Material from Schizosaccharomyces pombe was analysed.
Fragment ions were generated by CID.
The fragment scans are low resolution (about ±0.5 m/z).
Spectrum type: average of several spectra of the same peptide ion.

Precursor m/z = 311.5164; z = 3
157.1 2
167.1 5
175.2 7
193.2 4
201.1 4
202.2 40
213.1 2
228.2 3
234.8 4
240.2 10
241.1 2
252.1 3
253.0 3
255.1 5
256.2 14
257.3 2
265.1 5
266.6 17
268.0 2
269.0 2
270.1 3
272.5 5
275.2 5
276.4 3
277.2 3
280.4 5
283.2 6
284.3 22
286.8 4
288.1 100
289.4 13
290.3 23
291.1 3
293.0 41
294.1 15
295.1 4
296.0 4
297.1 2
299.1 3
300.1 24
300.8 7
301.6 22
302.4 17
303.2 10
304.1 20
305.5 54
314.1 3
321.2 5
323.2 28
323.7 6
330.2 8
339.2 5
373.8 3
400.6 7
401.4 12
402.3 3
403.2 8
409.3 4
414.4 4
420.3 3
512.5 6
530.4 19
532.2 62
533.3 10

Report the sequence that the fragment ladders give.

The precursor appears at m/z 311.5164 with charge 3+; its neutral mass is 931.527 Da.

Reading from the C-terminal end, the y series starts at water plus a proton (19.018):
y1 175.2: +156.2 = R
y2 288.1: +112.9 = L/I
y3 401.4: +113.3 = L/I
y4 530.4: +129.0 = E
MH+ - last y ion: 402.1 = a gap that this step does not resolve

b series, read from the N-terminus, beginning at a proton (1.007):
b2 256.2: +255.2 = possibly R + V
b3 403.2: +147.0 = tentatively F, or M(+15.99)
b4 532.2: +129.0 = E
Last b ion to MH+ minus water: 382.3 = a gap that this step does not resolve

Together the steps give [255.2][147.0]ELLR, with each open stretch written as its mass. L is written for L/I.

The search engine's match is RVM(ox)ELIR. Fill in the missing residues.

- RV: calculated 255.170, observed 255.2
- M(ox): calculated 147.035, observed 147.0
Whole peptide: calculated 931.527 Da, measured 931.527.

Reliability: 98%
Fragment assignments:
175.2	y1
202.2	b3++
256.2	b2
266.6	b4++
288.1	y2
305.5	parent-H2O+++
323.2	b5++
401.4	y3
402.3	y3 M+1
403.2	b3
530.4	y4
532.2	b4
533.3	b4 M+1